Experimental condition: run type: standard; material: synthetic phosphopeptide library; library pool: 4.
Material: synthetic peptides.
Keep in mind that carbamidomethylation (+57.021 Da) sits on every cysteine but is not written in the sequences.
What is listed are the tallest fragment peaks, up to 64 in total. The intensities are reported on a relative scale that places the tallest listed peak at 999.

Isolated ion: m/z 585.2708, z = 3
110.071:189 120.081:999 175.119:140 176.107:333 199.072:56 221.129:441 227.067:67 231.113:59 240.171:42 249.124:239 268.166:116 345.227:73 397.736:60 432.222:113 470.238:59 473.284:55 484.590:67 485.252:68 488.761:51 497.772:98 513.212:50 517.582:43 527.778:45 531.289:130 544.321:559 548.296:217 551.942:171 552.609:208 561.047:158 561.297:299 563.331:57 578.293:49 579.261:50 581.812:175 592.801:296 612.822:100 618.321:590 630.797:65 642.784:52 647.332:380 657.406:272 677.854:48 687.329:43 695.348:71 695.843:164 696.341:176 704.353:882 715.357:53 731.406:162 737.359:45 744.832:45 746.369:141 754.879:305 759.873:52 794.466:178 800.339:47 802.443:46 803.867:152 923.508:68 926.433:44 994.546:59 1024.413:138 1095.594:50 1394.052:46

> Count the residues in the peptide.
15 amino acid residues.

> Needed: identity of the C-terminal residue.
Arginine, written R.

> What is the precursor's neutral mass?
(m/z − 1.00728) × 3 = 1752.791 Da.

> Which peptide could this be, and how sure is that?
#1 FTNS(ph)ETAEHIAQGLR: 0.99

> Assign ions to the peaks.
110.071 Imm-H | 120.081 Imm-F | 175.119 y1 | 221.129 a2 | 231.113 b2-H2O | 249.124 b2 | 345.227 y3 | 397.736 y7++ | 473.284 y4 | 497.772 y9++ | 544.321 y5 | 548.296 y10++ | 552.609 precursor-H3PO4+++ | 579.261 precursor-H2O+++ | 612.822 y11++ | 647.332 y12-H3PO4++ | 657.406 y6 | 704.353 y13-H3PO4++ | 744.832 y13-NH3++ | 754.879 y14-H3PO4++ | 794.466 y7 | 803.867 y14++ | 923.508 y8 | 994.546 y9 | 1095.594 y10